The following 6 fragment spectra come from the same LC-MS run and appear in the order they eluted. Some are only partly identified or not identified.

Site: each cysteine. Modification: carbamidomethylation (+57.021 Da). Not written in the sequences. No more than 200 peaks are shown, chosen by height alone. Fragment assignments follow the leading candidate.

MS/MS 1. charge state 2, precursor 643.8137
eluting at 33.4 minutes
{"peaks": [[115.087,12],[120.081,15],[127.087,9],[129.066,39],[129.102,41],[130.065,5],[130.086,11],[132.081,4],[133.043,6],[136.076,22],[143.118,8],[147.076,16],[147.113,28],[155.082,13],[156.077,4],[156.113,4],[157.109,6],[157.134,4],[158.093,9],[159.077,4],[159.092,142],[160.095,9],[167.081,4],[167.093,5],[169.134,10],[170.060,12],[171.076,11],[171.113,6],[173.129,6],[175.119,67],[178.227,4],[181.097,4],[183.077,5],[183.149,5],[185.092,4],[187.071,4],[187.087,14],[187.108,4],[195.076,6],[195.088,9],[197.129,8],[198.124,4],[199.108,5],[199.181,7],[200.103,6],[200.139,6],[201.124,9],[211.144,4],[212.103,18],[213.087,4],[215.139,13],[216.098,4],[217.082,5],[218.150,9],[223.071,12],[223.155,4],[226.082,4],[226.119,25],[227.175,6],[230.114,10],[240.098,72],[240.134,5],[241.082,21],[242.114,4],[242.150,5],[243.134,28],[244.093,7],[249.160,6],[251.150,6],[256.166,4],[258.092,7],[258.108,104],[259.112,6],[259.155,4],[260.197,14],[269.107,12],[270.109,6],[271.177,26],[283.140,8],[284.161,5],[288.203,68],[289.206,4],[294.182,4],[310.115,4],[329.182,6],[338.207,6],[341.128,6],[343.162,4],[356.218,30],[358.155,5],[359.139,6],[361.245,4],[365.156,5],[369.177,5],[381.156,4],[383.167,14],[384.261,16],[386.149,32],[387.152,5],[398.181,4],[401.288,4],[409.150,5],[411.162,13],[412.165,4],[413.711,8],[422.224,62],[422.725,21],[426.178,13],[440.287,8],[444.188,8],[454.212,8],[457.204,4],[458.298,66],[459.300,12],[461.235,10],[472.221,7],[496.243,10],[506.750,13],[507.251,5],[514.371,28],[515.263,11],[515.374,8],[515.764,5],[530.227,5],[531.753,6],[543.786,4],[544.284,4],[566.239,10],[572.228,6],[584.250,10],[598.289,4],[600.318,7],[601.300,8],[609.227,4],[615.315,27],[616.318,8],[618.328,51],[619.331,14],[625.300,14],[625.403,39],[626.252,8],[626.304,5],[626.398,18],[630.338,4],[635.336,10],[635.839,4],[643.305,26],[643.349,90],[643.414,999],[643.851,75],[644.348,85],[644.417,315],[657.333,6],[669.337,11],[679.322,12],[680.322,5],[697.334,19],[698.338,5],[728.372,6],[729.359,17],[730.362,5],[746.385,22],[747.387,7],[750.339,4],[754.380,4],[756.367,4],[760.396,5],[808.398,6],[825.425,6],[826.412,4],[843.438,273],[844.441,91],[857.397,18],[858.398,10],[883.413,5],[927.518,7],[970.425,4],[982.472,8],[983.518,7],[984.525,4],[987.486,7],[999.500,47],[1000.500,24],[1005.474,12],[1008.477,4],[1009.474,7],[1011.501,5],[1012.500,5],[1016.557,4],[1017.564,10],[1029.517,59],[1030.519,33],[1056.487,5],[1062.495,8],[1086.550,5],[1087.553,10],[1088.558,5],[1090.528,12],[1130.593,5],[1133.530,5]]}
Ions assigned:
- y1-H2O, 129.102
- y1-NH3, 130.086
- C(cam) immonium, 133.043
- y1, 147.113
- W immonium, 159.092
- W immonium 13C, 160.095
- internal PT-CO, 171.113
- internal PT-H2O, 181.097
- internal TI-H2O, 197.129
- internal PQ-CO, 198.124
- internal PT, 199.108
- internal TI, 215.139
- internal PQ, 226.119
- a2, 230.114
- b2-H2O, 240.098
- b2-NH3, 241.082
- internal CP, 258.092
- b2, 258.108
- b2 13C, 259.112
- y2, 260.197
- internal CPT-H2O, 341.128
- internal CPT, 359.139
- y3, 361.245
- internal PQC, 386.149
- internal PQC 13C, 387.152
- y7-NH3²⁺, 413.711
- y7²⁺, 422.224
- y7²⁺ 13C, 422.725
- b3-H2O, 426.178
- y4-H2O, 440.287
- b3, 444.188
- y4, 458.298
- y4 13C, 459.300
- internal CPTI, 472.221
- y8-NH3²⁺, 506.750
- y8-NH3²⁺ 13C, 507.251
- y8²⁺, 515.263
- y8²⁺ 13C, 515.764
- internal WPQC, 572.228
- internal PQCPT, 584.250
- y5-H2O, 600.318
- y5-NH3, 601.300
- y5, 618.328
- y5 13C, 619.331
- internal PQCPTI, 697.334
- internal PQCPTI 13C, 698.338
- y6-H2O, 728.372
- y6-NH3, 729.359
- y6-NH3 13C, 730.362
- y6, 746.385
- y6 13C, 747.387
- y7-H2O, 825.425
- y7-NH3, 826.412
- y7, 843.438
- y7 13C, 844.441
- y8-H2O, 1011.501
- y8-H2O 13C, 1012.500
- y8, 1029.517
- y8 13C, 1030.519
Possible peptides:
1. EQWPQCPTIK	near certain
Chemical formula: C57H87N15O17S | Monoisotopic mass: 1285.6125 Da | Share of listed intensity explained: 34% | Bonds covered: 8 of 9

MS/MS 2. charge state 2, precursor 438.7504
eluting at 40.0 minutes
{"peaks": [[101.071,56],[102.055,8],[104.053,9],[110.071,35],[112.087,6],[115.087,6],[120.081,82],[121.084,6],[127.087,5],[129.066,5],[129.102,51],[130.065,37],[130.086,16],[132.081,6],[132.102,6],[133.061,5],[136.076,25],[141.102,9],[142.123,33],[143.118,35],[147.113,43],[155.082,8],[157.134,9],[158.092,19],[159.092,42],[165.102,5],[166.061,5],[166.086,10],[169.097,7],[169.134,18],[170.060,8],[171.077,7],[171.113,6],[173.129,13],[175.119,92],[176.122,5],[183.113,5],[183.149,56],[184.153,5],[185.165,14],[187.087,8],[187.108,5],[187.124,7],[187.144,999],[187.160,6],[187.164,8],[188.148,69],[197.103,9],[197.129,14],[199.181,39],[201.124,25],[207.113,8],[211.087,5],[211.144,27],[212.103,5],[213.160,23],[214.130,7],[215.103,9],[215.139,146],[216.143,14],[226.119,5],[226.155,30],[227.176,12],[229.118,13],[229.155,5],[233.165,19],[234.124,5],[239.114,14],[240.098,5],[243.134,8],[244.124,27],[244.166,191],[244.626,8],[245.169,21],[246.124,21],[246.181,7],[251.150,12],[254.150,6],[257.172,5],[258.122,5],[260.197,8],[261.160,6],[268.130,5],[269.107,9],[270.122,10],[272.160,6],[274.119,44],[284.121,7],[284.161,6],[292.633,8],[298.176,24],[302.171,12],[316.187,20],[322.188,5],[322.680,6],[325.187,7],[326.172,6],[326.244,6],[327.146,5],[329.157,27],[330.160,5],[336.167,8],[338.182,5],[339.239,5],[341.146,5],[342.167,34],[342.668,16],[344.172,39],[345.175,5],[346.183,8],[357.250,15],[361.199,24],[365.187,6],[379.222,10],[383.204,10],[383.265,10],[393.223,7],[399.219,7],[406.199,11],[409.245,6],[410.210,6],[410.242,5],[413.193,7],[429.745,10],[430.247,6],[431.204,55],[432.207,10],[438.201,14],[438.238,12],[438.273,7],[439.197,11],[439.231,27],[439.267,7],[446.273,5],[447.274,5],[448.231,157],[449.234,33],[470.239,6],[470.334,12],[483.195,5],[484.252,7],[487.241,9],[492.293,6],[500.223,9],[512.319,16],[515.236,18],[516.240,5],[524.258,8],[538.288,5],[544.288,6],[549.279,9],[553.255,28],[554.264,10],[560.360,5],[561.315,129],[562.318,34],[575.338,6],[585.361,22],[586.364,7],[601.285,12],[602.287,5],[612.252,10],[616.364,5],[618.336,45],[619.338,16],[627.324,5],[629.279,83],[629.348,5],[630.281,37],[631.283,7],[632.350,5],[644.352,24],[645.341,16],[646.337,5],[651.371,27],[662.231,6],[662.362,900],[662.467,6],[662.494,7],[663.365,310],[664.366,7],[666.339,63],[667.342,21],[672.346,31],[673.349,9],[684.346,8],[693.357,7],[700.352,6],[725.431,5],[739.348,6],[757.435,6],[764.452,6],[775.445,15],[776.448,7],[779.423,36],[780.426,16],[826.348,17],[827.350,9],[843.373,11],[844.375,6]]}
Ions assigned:
- R-NH3 immonium, 112.087
- y1-NH3, 158.092
- W immonium, 159.092
- y1, 175.119
- y1 13C, 176.122
- a2, 187.144
- a2 13C, 188.148
- b2-H2O, 197.129
- b2, 215.139
- b2 13C, 216.143
- internal SW-CO, 246.124
- internal SW, 274.119
- internal LTS-H2O, 284.161
- b3-H2O, 298.176
- internal LTS, 302.171
- b3, 316.187
- y5-H2O²⁺, 322.680
- y6-H2O²⁺, 379.222
- precursor-H2O²⁺, 429.745
- precursor-H2O²⁺ 13C, 430.247
- y4-NH3, 544.288
- y4, 561.315
- y4 13C, 562.318
- y5-H2O, 644.352
- y5-NH3, 645.341
- y5, 662.362
- y5 13C, 663.365
- y5 13C2, 664.366
- y6-H2O, 757.435
- y6, 775.445
- y6 13C, 776.448
Possible peptides:
1. TLTSWLR	likely
2. TLTSLWR	long shot

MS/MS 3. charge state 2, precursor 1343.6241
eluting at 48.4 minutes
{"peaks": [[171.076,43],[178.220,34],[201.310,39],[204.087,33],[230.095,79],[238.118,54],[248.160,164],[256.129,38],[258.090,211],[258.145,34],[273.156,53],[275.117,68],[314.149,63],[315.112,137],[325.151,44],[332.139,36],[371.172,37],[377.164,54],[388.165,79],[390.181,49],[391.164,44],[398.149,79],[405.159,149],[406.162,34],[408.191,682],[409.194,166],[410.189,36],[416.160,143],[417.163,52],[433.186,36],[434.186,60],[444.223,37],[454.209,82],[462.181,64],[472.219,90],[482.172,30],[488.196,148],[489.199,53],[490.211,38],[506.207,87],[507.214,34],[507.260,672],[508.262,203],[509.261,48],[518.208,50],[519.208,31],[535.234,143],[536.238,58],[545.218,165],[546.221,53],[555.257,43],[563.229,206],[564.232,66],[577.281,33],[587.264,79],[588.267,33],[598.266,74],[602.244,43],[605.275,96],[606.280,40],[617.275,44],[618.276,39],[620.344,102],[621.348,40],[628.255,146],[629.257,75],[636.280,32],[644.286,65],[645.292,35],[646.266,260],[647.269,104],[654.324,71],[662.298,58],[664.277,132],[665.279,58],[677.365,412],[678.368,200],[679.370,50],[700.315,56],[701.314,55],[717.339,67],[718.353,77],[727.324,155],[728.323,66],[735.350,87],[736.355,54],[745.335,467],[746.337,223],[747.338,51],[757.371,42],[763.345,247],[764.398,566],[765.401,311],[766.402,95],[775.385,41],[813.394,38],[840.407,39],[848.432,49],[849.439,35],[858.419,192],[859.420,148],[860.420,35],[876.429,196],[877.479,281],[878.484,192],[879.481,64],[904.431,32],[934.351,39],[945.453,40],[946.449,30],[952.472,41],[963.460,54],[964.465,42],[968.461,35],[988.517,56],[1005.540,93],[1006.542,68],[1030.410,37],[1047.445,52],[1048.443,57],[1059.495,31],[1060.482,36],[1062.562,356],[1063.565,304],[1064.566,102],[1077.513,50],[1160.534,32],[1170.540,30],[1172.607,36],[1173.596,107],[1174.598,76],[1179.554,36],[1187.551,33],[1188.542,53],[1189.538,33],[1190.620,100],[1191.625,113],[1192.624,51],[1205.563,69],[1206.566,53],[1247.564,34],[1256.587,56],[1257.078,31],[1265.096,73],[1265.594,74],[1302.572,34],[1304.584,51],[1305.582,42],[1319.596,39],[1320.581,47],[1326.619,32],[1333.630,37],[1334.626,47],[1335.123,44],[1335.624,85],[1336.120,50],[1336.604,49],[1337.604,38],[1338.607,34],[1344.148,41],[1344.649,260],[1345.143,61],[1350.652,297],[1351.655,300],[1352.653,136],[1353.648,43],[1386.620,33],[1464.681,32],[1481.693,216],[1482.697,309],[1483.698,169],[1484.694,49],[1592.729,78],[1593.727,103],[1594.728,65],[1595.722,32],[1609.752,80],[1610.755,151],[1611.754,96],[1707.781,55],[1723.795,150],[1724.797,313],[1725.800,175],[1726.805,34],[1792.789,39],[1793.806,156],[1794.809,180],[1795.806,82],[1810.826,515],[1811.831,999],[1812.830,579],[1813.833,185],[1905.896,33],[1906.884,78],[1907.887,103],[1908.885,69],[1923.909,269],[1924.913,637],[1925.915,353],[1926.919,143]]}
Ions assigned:
- internal PC-CO, 230.095
- b3-H2O, 238.118
- y2, 248.160
- b3, 256.129
- internal PC, 258.090
- internal LSG, 258.145
- internal GPC, 315.112
- a4, 388.165
- y3-H2O, 390.181
- y3-NH3, 391.164
- b4-H2O, 398.149
- internal PCF, 405.159
- internal PCF 13C, 406.162
- y3, 408.191
- y3 13C, 409.194
- b4, 416.160
- b4 13C, 417.163
- internal GPCF, 462.181
- internal PCFT, 506.207
- internal PCFT 13C, 507.214
- y4, 507.260
- y4 13C, 508.262
- y4 13C2, 509.261
- a5, 535.234
- a5 13C, 536.238
- b5-H2O, 545.218
- b5-H2O 13C, 546.221
- b5, 563.229
- b5 13C, 564.232
- internal PCFTV, 605.275
- internal PCFTV 13C, 606.280
- y5, 620.344
- y5 13C, 621.348
- a6, 636.280
- b6-H2O, 646.266
- b6-H2O 13C, 647.269
- b6, 664.277
- b6 13C, 665.279
- y6, 677.365
- y6 13C, 678.368
- y6 13C2, 679.370
- a7, 735.350
- a7 13C, 736.355
- b7-H2O, 745.335
- b7-H2O 13C, 746.337
- b7-H2O 13C2, 747.338
- b7, 763.345
- y7, 764.398
- y7 13C, 765.401
- y7 13C2, 766.402
- a8, 848.432
- a8 13C, 849.439
- b8-H2O, 858.419
- b8-H2O 13C, 859.420
- b8-H2O 13C2, 860.420
- b8, 876.429
- y8, 877.479
- y8 13C, 878.484
- y8 13C2, 879.481
- b9-H2O, 945.453
- b9-H2O 13C, 946.449
- b9, 963.460
- b9 13C, 964.465
- y9-NH3, 988.517
- y9, 1005.540
- y9 13C, 1006.542
- b10-H2O, 1059.495
- b10-NH3, 1060.482
- y10, 1062.562
- y10 13C, 1063.565
- y10 13C2, 1064.566
- b10, 1077.513
- y11-H2O, 1172.607
- y11-NH3, 1173.596
- y11-NH3 13C, 1174.598
- b11-H2O, 1187.551
- b11-NH3, 1188.542
- b11-NH3 13C, 1189.538
- y11, 1190.620
- y11 13C, 1191.625
- y11 13C2, 1192.624
- b11, 1205.563
- b11 13C, 1206.566
- y12-NH3, 1333.630
- precursor-H2O²⁺, 1334.626
- precursor-H2O²⁺ 13C, 1335.123
- precursor-H2O²⁺ 13C2, 1335.624
- precursor-H2O²⁺ 13C3, 1336.120
- b12, 1336.604
- b12 13C, 1337.604
- b12 13C2, 1338.607
- y12, 1350.652
- y12 13C, 1351.655
- y12 13C2, 1352.653
- y12 13C3, 1353.648
- y13, 1481.693
- y13 13C, 1482.697
- y13 13C2, 1483.698
- y13 13C3, 1484.694
- y14-NH3, 1592.729
- y14-NH3 13C, 1593.727
- y14-NH3 13C2, 1594.728
- y14-NH3 13C3, 1595.722
- y14, 1609.752
- y14 13C, 1610.755
- y14 13C2, 1611.754
- y15, 1723.795
- y16-NH3, 1793.806
- y16-NH3 13C, 1794.809
- y16-NH3 13C2, 1795.806
- y16, 1810.826
- y16 13C, 1811.831
- y16 13C2, 1812.830
- y16 13C3, 1813.833
- y17-H2O, 1905.896
- y17-NH3, 1906.884
- y17-NH3 13C, 1907.887
- y17-NH3 13C2, 1908.885
- y17, 1923.909
Possible peptides:
1. TGPCFTVISNQMCQGQLSGIVCTK	near certain
Chemical formula: C111H184N32O37S4 | Monoisotopic mass: 2685.2383 Da | Share of listed intensity explained: 74% | Bonds covered: 20 of 23

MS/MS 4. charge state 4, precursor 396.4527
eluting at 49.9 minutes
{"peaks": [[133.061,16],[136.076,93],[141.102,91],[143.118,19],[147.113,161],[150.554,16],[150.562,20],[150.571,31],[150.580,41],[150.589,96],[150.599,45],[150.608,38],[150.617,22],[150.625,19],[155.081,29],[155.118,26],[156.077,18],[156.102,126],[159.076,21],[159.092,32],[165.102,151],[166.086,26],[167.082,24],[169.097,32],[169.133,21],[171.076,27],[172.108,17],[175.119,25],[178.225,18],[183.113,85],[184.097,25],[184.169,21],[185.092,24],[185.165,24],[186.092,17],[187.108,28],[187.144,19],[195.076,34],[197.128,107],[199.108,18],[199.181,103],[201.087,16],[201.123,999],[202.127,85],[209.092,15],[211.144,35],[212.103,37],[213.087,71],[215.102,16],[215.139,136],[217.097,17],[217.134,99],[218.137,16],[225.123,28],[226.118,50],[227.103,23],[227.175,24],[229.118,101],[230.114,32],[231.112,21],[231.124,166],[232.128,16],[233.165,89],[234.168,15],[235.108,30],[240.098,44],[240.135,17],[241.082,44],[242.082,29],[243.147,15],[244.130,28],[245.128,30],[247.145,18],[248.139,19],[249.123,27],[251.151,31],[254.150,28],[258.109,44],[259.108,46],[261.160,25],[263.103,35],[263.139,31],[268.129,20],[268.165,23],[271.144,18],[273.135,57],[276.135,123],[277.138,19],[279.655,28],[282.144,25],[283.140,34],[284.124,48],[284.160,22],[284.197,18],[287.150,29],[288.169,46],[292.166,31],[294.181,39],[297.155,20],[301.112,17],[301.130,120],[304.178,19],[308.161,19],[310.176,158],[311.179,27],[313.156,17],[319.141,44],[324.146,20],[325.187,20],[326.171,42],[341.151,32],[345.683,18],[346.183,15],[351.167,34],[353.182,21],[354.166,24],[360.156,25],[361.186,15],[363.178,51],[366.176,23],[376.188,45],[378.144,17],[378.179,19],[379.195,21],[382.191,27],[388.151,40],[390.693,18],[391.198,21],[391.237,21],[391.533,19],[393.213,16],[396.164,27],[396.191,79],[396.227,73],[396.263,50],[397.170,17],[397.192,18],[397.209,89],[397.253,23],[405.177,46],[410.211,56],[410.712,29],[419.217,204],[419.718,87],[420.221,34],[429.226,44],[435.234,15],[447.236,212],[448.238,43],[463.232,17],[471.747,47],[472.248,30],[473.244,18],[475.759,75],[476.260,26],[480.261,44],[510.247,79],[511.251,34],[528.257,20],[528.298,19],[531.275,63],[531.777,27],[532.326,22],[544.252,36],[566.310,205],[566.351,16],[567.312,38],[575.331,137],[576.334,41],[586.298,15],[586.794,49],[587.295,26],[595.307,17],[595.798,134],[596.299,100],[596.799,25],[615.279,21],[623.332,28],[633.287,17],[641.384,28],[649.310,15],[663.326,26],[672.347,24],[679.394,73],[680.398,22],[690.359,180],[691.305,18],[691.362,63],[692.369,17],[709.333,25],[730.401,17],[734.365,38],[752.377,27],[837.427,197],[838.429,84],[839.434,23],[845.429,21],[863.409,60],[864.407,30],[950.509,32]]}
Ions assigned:
- Y immonium, 136.076
- y1, 147.113
- a2, 201.123
- a2 13C, 202.127
- b2, 229.118
- internal QE-CO, 230.114
- internal IF-CO, 233.165
- internal IF-CO 13C, 234.168
- internal FD-CO, 235.108
- internal QE-H2O, 240.098
- internal DK, 244.130
- internal FQ-CO, 248.139
- internal QE, 258.109
- internal IF, 261.160
- internal FD, 263.103
- internal HY-CO, 273.135
- internal FQ, 276.135
- internal FQ 13C, 277.138
- y4-NH3²⁺, 279.655
- y4²⁺, 288.169
- y2-H2O, 292.166
- internal HY, 301.130
- y2, 310.176
- y2 13C, 311.179
- y5²⁺, 345.683
- y5²⁺ 13C, 346.183
- b3, 376.188
- internal FDK, 391.198
- internal FQE, 405.177
- y6-H2O²⁺, 410.211
- y6-H2O²⁺ 13C, 410.712
- y6²⁺, 419.217
- y6²⁺ 13C, 419.718
- y6²⁺ 13C2, 420.221
- y3-H2O, 429.226
- y3, 447.236
- y3 13C, 448.238
- y7²⁺, 475.759
- y7²⁺ 13C, 476.260
- internal FDKH, 528.257
- y8-H2O²⁺, 531.275
- y8-H2O²⁺ 13C, 531.777
- internal DKHY, 544.252
- y4, 575.331
- y4 13C, 576.334
- y9-H2O²⁺, 595.307
- y9-NH3²⁺, 595.798
- y9-NH3²⁺ 13C, 596.299
- y9-NH3²⁺ 13C2, 596.799
- b5-H2O, 615.279
- b5, 633.287
- y5-H2O, 672.347
- y5, 690.359
- y5 13C, 691.362
- y5 13C2, 692.369
- y6, 837.427
- y6 13C, 838.429
- y6 13C2, 839.434
- y7, 950.509
Possible peptides:
1. DIFQEIFDKHYK	near certain
Chemical formula: C75H107N17O21 | Monoisotopic mass: 1581.7827 Da | Share of listed intensity explained: 48% | Bonds covered: 9 of 11

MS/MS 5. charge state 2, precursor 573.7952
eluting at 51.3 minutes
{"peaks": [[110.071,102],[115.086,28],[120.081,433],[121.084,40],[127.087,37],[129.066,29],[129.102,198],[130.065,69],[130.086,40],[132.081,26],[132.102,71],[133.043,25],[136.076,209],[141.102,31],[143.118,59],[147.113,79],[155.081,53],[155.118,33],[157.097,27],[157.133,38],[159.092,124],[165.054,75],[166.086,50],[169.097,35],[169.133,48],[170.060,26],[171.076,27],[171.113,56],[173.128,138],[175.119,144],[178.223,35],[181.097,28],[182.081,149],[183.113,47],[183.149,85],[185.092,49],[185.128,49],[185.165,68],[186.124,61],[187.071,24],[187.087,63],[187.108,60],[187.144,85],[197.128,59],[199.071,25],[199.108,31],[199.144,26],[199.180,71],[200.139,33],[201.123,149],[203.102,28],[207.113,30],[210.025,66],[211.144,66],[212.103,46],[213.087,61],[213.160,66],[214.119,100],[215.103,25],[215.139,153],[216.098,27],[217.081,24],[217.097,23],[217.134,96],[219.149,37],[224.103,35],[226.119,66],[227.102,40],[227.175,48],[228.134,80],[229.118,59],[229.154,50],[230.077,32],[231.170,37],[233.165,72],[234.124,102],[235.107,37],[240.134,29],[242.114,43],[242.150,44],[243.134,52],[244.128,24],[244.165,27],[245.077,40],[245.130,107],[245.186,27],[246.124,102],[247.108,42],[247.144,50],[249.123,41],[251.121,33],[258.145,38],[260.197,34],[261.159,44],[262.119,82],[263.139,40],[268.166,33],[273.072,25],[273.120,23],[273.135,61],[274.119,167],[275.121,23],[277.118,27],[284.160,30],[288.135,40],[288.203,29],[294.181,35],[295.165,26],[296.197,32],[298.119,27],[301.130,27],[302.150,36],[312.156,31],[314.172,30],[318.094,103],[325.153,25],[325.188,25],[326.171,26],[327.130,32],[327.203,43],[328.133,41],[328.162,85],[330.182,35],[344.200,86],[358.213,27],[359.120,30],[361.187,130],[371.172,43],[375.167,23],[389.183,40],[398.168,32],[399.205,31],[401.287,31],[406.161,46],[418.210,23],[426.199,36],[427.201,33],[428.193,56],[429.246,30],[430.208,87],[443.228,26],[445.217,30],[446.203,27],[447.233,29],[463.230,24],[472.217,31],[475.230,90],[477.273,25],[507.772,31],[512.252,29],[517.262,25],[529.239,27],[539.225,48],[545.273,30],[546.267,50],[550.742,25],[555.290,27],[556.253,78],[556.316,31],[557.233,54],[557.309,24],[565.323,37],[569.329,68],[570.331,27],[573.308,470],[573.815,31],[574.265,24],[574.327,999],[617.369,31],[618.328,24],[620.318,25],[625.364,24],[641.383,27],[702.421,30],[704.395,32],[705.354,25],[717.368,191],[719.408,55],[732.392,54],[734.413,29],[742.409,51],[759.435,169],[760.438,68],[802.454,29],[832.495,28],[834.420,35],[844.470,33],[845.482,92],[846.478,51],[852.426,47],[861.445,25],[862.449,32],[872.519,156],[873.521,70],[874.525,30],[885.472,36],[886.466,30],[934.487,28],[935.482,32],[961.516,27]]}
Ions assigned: -
Possible peptides: no confident match

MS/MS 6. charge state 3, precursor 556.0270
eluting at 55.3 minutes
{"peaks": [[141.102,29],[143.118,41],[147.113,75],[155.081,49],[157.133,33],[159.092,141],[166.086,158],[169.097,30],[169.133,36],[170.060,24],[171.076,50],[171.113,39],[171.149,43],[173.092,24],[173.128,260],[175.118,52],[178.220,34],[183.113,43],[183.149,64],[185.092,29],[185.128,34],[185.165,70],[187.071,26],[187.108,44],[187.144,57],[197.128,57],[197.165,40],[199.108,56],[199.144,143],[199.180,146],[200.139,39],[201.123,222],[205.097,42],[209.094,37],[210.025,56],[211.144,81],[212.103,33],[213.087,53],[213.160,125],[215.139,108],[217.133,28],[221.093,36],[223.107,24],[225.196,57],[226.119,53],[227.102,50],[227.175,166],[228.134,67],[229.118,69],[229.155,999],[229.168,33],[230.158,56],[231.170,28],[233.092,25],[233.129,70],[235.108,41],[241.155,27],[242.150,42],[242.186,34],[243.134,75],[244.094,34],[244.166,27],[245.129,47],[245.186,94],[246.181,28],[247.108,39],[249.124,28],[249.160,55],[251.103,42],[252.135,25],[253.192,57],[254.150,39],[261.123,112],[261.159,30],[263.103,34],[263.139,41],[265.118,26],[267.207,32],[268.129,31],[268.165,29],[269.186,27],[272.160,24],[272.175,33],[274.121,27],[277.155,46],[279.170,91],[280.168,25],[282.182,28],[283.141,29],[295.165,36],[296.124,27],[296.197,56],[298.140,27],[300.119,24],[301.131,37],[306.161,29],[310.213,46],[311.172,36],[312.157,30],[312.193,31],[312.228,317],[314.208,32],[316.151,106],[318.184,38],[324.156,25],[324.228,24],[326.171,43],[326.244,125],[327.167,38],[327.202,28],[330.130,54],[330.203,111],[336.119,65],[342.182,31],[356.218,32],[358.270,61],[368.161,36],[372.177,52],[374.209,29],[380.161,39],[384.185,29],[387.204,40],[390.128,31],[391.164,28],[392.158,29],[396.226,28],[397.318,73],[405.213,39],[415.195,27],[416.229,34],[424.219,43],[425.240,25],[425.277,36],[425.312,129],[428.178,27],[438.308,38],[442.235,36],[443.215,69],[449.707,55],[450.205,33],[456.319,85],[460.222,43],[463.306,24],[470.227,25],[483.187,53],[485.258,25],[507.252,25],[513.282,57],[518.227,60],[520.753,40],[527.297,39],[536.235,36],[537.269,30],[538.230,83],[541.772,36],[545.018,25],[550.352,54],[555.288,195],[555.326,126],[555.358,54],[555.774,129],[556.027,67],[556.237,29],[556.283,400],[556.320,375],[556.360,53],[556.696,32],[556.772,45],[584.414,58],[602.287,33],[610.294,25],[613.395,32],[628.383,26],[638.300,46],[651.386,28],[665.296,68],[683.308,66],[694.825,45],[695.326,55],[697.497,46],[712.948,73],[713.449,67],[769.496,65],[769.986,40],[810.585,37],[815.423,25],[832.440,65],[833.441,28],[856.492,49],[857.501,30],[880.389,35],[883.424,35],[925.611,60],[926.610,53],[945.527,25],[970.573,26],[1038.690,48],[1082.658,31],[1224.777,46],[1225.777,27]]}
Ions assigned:
- y1, 147.113
- W immonium, 159.092
- y2-NH3, 229.155
- y2-NH3 13C, 230.158
- b2, 242.186
- y2, 246.181
- internal ITV-H2O, 296.197
- internal PIV, 310.213
- internal ITV, 314.208
- internal TVW, 387.204
- internal WLD, 415.195
- b4-NH3, 425.277
- y4-H2O, 438.308
- y4, 456.319
- y8²⁺, 463.306
- precursor-NH3³⁺, 550.352
- precursor³⁺, 556.027
- y5, 584.414
- b5, 628.383
- y6, 697.497
- y12²⁺, 712.948
- y12²⁺ 13C, 713.449
- y13²⁺, 769.496
- y7, 810.585
- b7, 856.492
- b7 13C, 857.501
- y8, 925.611
- y8 13C, 926.610
- y9, 1038.690
- b9, 1082.658
- y10, 1224.777
- y10 13C, 1225.777
Possible peptides:
1. KITVWLDLLKPIVK	near certain
Chemical formula: C82H140N18O18 | Monoisotopic mass: 1665.0593 Da | Share of listed intensity explained: 21% | Bonds covered: 11 of 13

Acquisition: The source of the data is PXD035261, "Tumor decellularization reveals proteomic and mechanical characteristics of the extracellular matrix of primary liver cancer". Taxon: Homo sapiens. The study characterizes the extracellular matrix of primary liver cancers (hepatocellular carcinoma and cholangiocarcinoma) by decellularizing tumor and adjacent liver tissue and profiling the matrix proteome, alongside mechanical testing. Tumor and adjacent non-tumor matrix scaffolds from patients were analyzed by label-free proteomics, some with repeat injections. Proteolysis: trypsin. Tandem mass spectra were obtained on Orbitrap Fusion Lumos by means of HCD fragmentation.